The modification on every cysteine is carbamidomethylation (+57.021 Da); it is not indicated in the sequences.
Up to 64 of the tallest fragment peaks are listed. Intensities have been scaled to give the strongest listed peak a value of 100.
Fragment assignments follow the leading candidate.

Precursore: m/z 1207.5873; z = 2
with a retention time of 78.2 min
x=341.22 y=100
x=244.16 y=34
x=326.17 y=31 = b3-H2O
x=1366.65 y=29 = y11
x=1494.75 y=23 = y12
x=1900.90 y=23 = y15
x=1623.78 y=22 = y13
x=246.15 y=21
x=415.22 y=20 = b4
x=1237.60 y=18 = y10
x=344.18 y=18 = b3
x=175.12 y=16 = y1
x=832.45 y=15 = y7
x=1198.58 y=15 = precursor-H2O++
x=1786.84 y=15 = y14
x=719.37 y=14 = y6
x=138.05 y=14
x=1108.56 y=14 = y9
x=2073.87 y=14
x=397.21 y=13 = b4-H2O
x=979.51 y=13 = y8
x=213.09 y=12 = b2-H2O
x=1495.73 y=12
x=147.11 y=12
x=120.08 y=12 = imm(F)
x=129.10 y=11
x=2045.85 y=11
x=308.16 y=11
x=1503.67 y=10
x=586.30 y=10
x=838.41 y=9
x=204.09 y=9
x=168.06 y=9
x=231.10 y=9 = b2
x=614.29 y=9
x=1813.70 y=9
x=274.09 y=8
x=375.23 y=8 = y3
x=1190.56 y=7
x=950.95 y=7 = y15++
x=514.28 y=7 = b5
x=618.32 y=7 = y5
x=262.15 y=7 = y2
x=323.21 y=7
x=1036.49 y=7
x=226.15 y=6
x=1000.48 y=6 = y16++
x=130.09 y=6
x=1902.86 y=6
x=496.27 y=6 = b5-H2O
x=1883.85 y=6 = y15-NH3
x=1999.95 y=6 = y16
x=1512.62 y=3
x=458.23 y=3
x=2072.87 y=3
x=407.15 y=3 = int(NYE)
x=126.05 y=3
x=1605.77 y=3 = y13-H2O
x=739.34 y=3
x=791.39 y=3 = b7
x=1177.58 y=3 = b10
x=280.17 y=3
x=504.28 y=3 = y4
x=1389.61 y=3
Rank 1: ETLAVNYEKEEEFLTNELSR
Match confidence: confident
Also possible: n/a
Modifications: none
Molecular formula: C105H164N26O39
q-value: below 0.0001
Species: Mus musculus
Neutral mass: 2413.160 Da

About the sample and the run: Organism(s): Mus musculus. Sample conditions: material: male germ cells; fraction: fraction 1. Digested with trypsin. The measurements used Q Exactive HF as the mass spectrometer and HCD for fragmentation.